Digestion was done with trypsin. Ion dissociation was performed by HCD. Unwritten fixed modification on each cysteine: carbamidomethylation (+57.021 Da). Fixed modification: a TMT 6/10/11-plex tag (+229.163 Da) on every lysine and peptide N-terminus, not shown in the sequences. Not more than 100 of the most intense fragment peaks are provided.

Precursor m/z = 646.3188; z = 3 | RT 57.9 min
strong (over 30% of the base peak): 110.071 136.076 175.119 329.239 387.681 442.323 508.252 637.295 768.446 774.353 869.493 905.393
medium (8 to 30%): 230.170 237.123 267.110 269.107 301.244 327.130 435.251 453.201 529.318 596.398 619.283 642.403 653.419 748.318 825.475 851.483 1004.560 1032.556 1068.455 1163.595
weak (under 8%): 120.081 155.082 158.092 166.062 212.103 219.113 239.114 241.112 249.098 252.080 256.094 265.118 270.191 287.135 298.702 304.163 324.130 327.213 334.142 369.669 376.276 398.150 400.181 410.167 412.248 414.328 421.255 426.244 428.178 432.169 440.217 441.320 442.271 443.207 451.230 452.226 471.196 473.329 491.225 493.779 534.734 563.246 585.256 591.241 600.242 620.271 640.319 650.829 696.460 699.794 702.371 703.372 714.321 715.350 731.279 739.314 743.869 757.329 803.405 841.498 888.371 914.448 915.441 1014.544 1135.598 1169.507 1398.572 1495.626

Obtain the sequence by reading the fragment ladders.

The precursor, m/z 646.3188 with charge state 3+, has neutral mass 1935.935 Da.

y series, reading in from the C-terminus, initial value water plus a proton (19.018):
y1 175.119: +156.101 = R
y2 304.163: +129.044 = E
y3 451.230: +147.067 = F
y4 508.252: +57.022 = G
y5 637.295: +129.043 = E
y6 774.353: +137.058 = H
y7 905.393: +131.040 = M
y8 1068.455: +163.062 = Y
y9 1169.507: +101.052 = T
y ion 1398.572: +229.065 = a gap that fits D + N (order open)
y ion 1495.626: +97.054 = P
MH+ exceeds the last y ion by 441.32, corresponding to a gap that fits L/I + V, after taking off the terminal +229.16 (order open)

b ladder (N-terminus first), start = proton (1.007):
b1 329.239: +328.232 = V with the terminal +229.16
b2 442.323: +113.084 = L/I
b4 596.398: +154.075 = a gap that fits G + P (order open)
b5 653.419: +57.021 = G
b6 768.446: +115.027 = D
b7 869.493: +101.047 = T
b8 1032.556: +163.063 = Y
b9 1163.595: +131.039 = M

From b 596.398, y 1398.572 and the neutral mass: 57.02 = G

The peptide assignment is VLPGGDTYMHEGFER, for which the calculated mass is 1935.935 Da. The mass differences alone cannot distinguish L from I.

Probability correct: 0.99
Assigned peaks: 442.323 is b2; 774.353 is y6; 637.295 is y5; 768.446 is b6; 136.076 is imm Y; 508.252 is y4; 329.239 is b1; 869.493 is b7; 905.393 is y7; 387.681 is y6^2; 110.071 is imm H; 175.119 is y1; 230.170 is whole tag; 1032.556 is b8; 327.130 is int. PGGD; 851.483 is b7-H2O; 653.419 is b5; 1068.455 is y8; 301.244 is a1; 1163.595 is b9; 267.110 is int. HE; 596.398 is b4; 1004.560 is a8; 748.318 is y13^2; 453.201 is y7^2; 237.123 is int. TY-CO; 269.107 is int. MH; 619.283 is y5-H2O; 414.328 is a2; 239.114 is int. HE-CO; 1495.626 is y13; 841.498 is a7; 757.329 is y6-NH3; 398.150 is int. MHE; 1169.507 is y9; 287.135 is y2-NH3; 241.112 is int. MH-CO; 585.256 is y9^2; 620.271 is y5-NH3; 739.314 is y13-H2O^2; 1398.572 is y12; 158.092 is y1-NH3; 1135.598 is a9; 120.081 is imm F; 715.350 is b11^2; 265.118 is int. TY; 471.196 is int. HEGF; 428.178 is int. PGGDT; 212.103 is int. PGG; 304.163 is y2; 534.734 is y8^2; 1014.544 is b8-H2O; 249.098 is int. HE-H2O; 888.371 is y7-NH3; 640.319 is precursor-H2O^3; 650.829 is b10^2; 451.230 is y3; 491.225 is y4-NH3; 699.794 is y12^2; 334.142 is int. EGF; 743.869 is b12^2; 591.241 is int. PGGDTY; 155.082 is int. PG; 324.130 is int. HEG; 432.169 is int. YMH